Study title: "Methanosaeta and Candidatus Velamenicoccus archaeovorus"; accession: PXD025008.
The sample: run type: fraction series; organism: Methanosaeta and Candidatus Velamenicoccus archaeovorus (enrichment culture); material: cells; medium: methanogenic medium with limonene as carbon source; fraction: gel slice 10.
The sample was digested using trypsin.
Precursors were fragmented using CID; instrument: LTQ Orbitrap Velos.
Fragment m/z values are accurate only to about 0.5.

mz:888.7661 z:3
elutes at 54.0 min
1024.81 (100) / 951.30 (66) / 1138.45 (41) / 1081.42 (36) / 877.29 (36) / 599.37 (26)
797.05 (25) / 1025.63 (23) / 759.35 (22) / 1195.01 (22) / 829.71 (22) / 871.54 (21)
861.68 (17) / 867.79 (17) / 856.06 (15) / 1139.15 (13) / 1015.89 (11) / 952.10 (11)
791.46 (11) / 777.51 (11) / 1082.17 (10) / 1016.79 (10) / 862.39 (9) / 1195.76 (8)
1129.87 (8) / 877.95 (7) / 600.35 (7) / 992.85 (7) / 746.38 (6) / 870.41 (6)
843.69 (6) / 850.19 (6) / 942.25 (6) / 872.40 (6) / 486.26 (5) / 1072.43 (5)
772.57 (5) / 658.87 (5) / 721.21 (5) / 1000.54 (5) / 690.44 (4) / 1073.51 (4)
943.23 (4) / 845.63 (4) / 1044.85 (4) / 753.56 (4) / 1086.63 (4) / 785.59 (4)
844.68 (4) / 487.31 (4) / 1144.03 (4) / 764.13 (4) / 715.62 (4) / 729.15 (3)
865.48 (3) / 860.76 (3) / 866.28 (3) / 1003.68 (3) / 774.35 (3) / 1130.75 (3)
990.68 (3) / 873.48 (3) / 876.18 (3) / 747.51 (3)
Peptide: EM(ox)INLM(ox)NENNLTELEIEKEGLR, probability 99%
Error: -0.7 ppm; Matched intensity: 51%; Bond coverage: 9 of 21; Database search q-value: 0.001; Precursor neutral mass: 2663.276 Da; Residues whose order the peaks leave open: E1-M2, N7-E8, N10-L11, T12-E13, L14-R22
Fragment annotation: 1086.63 y9, 658.87 y11++, 772.57 y13++, 829.71 y14++, 951.30 y16++, 1024.81 y17++, 1081.42 y18++, 1138.45 y19++, 759.35 y19+++, 1195.01 y20++, 797.05 y20+++, 486.26 b4-H2O, 599.37 b5-H2O, 746.38 b6-H2O, 747.51 b6-H2O isotope